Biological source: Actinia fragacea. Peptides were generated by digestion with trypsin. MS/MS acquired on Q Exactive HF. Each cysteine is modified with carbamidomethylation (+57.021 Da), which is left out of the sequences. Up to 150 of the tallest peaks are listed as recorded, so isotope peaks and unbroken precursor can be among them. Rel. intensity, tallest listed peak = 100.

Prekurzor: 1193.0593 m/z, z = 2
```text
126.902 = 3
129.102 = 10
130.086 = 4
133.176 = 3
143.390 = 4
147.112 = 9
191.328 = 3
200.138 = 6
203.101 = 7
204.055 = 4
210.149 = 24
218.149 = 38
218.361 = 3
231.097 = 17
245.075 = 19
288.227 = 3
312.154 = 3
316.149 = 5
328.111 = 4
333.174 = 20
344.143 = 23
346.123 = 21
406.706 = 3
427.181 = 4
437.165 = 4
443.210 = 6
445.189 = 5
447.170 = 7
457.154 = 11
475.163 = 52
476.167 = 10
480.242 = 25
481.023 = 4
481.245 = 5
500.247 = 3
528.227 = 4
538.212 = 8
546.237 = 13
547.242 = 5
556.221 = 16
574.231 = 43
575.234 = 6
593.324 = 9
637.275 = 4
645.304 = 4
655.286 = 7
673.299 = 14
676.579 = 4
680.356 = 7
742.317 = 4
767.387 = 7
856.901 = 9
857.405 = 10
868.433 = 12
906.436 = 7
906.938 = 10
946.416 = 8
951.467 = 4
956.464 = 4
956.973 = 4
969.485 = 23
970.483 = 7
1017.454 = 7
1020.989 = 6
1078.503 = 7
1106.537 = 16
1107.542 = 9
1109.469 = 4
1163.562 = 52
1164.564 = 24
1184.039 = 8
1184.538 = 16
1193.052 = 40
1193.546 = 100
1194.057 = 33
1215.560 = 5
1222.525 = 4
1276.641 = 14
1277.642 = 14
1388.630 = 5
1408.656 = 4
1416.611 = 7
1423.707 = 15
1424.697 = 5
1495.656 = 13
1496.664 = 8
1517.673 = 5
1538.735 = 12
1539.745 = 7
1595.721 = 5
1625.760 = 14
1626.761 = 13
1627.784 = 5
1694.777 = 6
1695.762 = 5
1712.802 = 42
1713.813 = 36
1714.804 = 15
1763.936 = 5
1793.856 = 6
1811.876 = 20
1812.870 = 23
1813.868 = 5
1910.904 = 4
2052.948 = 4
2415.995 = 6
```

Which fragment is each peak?
147.112 y1, 218.149 y2, 333.174 y3, 480.242 y4, 593.324 y5, 680.356 y6, 767.387 y7, 868.433 y8, 969.485 y9, 1106.537 y10, 1163.562 y11, 1276.641 y12, 1423.707 y13, 1538.735 y14, 1625.760 y15, 1712.802 y16, 856.901 y16^2, 1811.876 y17, 906.436 y17^2, 231.097 b2, 346.123 b3, 475.163 b4, 574.231 b5, 673.299 b6, 1222.525 b11, 1416.611 b13, 1517.673 b14, 129.102 y1-H2O, 130.086 y1-NH3, 200.138 y2-H2O, 316.149 y3-NH3, 951.467 y9-H2O, 1694.777 y16-H2O, 1793.856 y17-H2O, 328.111 b3-H2O, 457.154 b4-H2O, 556.221 b5-H2O, 655.286 b6-H2O, 742.317 b7-H2O, 203.101 a2, 447.170 a4, 546.237 a5, 645.304 a6, 1388.630 a13, 1184.039 parent-H2O^2, 1184.538 parent-NH3^2, 1193.052 parent^2, 245.075 internal ED, 344.143 internal DEV, 437.165 internal SSDF, 443.210 internal DEVV, 476.167 b4 13C, 481.245 y4 13C, 547.242 a5 13C, 575.234 b5 13C, 857.405 y16^2 13C, 906.938 y17^2 13C, 970.483 y9 13C, 1107.542 y10 13C, 1164.564 y11 13C, 1193.546 parent^2 13C, 1194.057 parent^2 13C2, 1277.642 y12 13C, 1539.745 y14 13C, 1626.761 y15 13C, 1713.813 y16 13C, 1714.804 y16 13C2, 1812.870 y17 13C, 1813.868 y17 13C2

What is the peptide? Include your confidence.
TEDEVVSSDFIGHTTSSIFDAK
Est. probability: 99%

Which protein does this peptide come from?
Glyceraldehyde-3-phosphate dehydrogenase (LOC116300146, A0A6P8I9T7, Actinia tenebrosa), residues 277 to 298.

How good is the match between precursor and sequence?
With a calculated m/z of 1193.0583, the error comes to +0.9 ppm.

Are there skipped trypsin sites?
No, none.